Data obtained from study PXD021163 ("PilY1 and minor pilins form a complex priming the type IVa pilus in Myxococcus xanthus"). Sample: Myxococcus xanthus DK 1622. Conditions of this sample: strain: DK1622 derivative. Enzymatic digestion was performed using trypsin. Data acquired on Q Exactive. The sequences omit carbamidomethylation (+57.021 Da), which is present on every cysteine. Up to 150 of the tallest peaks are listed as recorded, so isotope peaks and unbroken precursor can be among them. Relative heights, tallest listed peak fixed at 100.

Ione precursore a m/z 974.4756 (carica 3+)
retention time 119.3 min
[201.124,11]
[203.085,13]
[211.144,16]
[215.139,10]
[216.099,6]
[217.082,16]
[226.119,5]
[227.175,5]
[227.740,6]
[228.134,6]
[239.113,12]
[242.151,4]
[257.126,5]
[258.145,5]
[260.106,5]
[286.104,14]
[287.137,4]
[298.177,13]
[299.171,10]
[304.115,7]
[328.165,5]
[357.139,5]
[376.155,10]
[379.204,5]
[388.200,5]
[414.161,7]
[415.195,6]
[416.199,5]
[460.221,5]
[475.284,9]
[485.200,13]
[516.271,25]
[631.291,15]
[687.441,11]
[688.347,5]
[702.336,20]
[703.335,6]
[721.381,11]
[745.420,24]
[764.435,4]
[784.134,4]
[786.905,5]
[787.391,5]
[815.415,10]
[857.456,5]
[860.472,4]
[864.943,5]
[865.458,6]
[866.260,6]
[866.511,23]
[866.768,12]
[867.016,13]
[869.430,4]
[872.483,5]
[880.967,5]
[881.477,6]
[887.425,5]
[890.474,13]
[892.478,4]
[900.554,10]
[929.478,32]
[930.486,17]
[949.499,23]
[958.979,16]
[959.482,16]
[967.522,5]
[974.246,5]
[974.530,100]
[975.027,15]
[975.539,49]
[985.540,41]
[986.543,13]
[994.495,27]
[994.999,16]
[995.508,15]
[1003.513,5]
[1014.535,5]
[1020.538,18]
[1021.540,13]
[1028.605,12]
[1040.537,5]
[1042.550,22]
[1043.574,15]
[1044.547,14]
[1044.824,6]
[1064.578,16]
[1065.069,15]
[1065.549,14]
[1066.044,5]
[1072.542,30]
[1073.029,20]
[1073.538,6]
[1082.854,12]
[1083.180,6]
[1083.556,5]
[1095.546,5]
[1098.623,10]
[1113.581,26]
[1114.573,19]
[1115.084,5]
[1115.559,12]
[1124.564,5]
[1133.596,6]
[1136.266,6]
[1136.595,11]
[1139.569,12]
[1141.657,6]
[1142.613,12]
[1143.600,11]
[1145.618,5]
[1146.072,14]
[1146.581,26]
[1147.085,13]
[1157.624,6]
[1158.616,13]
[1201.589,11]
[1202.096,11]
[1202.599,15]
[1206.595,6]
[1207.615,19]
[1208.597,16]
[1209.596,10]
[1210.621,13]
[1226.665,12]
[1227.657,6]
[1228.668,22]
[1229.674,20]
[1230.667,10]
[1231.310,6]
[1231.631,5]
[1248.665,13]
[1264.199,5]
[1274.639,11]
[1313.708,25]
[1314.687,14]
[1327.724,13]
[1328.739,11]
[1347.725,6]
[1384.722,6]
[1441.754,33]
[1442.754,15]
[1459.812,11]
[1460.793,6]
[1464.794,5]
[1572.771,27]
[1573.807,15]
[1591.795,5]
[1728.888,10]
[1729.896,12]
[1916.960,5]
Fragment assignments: [(216.099, "int(SAG)"), (217.082, "b2"), (228.134, "int(GVA)"), (257.126, "int(GAQ)"), (260.106, "int(AGM)"), (286.104, "b3-H2O"), (287.137, "int(SAGA)"), (299.171, "int(ALN)"), (304.115, "b3"), (328.165, "int(AGAQ)"), (357.139, "b4-H2O"), (379.204, "y3"), (414.161, "b5-H2O"), (485.200, "b6-H2O"), (516.271, "y4"), (631.291, "y5"), (702.336, "y6"), (703.335, "y6 iso1"), (721.381, "y14(2+)"), (786.905, "y15(2+)"), (815.415, "y7"), (864.943, "y17(2+)"), (958.979, "y19(2+)"), (959.482, "y19(2+) iso1"), (994.495, "y20(2+)"), (994.999, "y20(2+) iso1"), (995.508, "y20(2+) iso2"), (1042.550, "y9"), (1072.542, "y22(2+)"), (1113.581, "y10"), (1146.072, "y23(2+)"), (1146.581, "y23(2+) iso1"), (1147.085, "y23(2+) iso2"), (1201.589, "y24-NH3(2+)"), (1202.096, "y24-NH3(2+) iso1"), (1202.599, "y24-NH3(2+) iso2"), (1226.665, "y11"), (1313.708, "y12"), (1384.722, "y13"), (1441.754, "y14"), (1442.754, "y14 iso1"), (1728.888, "y17"), (1729.896, "y17 iso1"), (1916.960, "y19")]
Call: SESAGAQFGVAGMGVMGASLALNIADHGFR (prob. 99%)
Theoretical neutral mass: 2920.3960 Da
Mass error: +3.1 ppm
Protein: 6-phosphogluconate dehydrogenase, decarboxylating (gnd, Q1DDR1)
Protein positions: 2-31
Protein's organism: Myxococcus xanthus
Order not shown by the fragments: S1-E2, A4-Q7, G9-V10, G12-M13, G14-V15, L22-N23, G28-R30